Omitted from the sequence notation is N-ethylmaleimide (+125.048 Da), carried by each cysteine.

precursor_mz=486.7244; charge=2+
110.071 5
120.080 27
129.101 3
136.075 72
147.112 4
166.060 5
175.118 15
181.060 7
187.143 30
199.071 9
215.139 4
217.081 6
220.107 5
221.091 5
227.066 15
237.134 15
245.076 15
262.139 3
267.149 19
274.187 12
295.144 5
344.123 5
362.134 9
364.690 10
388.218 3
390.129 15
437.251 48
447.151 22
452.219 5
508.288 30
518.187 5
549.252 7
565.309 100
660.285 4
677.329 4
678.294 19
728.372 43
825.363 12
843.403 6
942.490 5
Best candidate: EDYGAYVR (high, 99%)
Modifications: none
Theoretical neutral mass: 971.4349 Da
Error: -0.6 ppm
Intensity explained: 66%
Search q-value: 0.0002
Neutral mass: 971.434 Da
Order taken from the database: none
Labelled peaks: immonium Y = 136.075 | y1 = 175.118 | a2 = 217.081 | int. YG = 221.091 | b2-H2O = 227.066 | b2 = 245.076 | y2 = 274.187 | y6++ = 364.690 | b3-H2O = 390.129 | y3 = 437.251 | b4-H2O = 447.151 | y4 = 508.288 | b5-H2O = 518.187 | y5 = 565.309 | y6 = 728.372 | y7 = 843.403

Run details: Organisms in this study: Yarrowia lipolytica and Rhodotorula toruloides. Conditions of this sample: strain: IFO0880; material: cells; method: label-free data-dependent acquisition, Orbitrap Fusion Lumos. The digestion used trypsin. Peptides were fragmented with HCD.